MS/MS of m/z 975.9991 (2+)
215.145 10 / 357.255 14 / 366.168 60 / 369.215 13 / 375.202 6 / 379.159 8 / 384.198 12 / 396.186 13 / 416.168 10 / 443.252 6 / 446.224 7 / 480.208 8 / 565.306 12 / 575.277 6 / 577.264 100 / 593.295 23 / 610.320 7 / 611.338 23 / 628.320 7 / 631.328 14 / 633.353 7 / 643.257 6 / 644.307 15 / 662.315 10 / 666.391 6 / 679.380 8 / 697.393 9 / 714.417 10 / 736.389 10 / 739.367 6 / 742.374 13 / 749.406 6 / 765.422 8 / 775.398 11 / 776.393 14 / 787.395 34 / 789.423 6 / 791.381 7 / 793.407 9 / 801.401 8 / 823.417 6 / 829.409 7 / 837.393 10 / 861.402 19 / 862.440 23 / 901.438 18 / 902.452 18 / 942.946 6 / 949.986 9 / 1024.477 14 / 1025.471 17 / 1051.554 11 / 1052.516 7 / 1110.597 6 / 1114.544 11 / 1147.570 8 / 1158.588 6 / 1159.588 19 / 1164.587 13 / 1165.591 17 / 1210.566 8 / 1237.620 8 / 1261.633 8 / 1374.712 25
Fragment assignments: 366.168 = y3 +PSY; 577.264 = y5 +PN; 787.395 = y7 +PL; 901.438 = y8 +N; 1158.588 = y11 +SGL; 480.208 = b5; 593.295 = b6 +L; 793.407 = b8 +SI; 1164.587 = b12; 1261.633 = b13 +P; 1374.712 = b14 +L; 575.277 = b6-H2O; 662.315 = b7-H2O; 775.398 = b8-H2O; 862.440 = b9-H2O; 1147.570 = b12-NH3; 396.186 = internal PNPS; 1165.591 = b12 isotope
Rank 1: FSTSGLSISGLNPLPNPSY (0.90)
Modified residues: none
Molecular formula: C88H135N21O29
Calculated mass: 1949.9735 Da
Mass error: +5.2 ppm
Intensity explained: 46%
Bonds covered: 8 of 18
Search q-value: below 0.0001
Observed mass: 1949.984 Da
Stretches of unproven order: F1-G5, S7-I8, S9-L11, P15-N16, P17-Y19

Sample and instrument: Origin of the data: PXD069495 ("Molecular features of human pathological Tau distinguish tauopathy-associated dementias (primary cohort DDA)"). The sample derives from Homo sapiens. For digestion, trypsin was used. MS used: timsTOF Pro.